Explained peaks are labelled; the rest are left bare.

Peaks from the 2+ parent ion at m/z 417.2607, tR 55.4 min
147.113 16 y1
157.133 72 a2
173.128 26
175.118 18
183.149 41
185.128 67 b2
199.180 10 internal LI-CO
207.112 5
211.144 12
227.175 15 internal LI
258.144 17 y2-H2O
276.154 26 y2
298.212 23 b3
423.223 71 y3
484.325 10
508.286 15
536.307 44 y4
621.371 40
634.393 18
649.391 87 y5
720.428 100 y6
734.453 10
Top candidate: IALIFEK
Reliability: favoured
Lower-ranked matches: IALLFEK, outside chance
The sequence fits with Ile and with Leu.
Precursor neutral mass: 832.507 Da

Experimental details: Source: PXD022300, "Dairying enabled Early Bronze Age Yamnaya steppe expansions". Sample details: organism: Homo sapiens; material: dental calculus (ancient). Proteins were proteolysed with trypsin. Instrument used: Q Exactive HF.